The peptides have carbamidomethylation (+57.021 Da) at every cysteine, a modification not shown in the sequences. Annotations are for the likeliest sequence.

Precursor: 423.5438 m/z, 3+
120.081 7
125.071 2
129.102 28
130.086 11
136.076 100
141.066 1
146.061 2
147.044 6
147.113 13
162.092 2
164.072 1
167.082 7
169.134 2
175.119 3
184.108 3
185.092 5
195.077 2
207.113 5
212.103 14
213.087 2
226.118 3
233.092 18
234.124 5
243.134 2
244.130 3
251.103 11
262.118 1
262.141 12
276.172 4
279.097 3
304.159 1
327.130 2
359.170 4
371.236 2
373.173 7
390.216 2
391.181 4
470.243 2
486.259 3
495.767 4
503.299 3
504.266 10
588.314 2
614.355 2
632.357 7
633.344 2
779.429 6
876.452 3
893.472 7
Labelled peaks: 147.113 -> y1 +K, 262.141 -> y2 +D, 391.181 -> y3 +E, 504.266 -> y4 +L, 632.357 -> y5 +K, 779.429 -> y6 +F, 390.216 -> y6++, 893.472 -> y7 +N, 495.767 -> y8++ +P, 279.097 -> b2 +YD, 129.102 -> y1-H2O, 130.086 -> y1-NH3, 244.130 -> y2-H2O, 373.173 -> y3-H2O, 486.259 -> y4-H2O, 614.355 -> y5-H2O, 876.452 -> y7-NH3, 251.103 -> a2, 184.108 -> internal PN-CO, 185.092 -> internal DP-CO, 212.103 -> internal PN, 213.087 -> internal DP, 234.124 -> internal NF-CO, 243.134 -> internal LE, 262.118 -> internal NF, 276.172 -> internal FK, 327.130 -> internal DPN, 359.170 -> internal PNF, 503.299 -> internal NFKL, 120.081 -> immonium F, 136.076 -> immonium Y
Peptide call: YDPNFKLEDK (99%)
Monoisotopic mass: 1267.6085 Da | Cleavages seen: 8 of 9 | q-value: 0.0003 | Source protein: Pyruvate ferredoxin/flavodoxin oxidoreductase family protein (TDE_0665, Q73PY0) | Protein's organism: Treponema denticola | Measured neutral mass: 1267.610 Da

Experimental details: The biological material was derived from Treponema denticola ATCC 35405. Protein digestion was performed with trypsin. MS instrument: Q Exactive | fragmentation: HCD.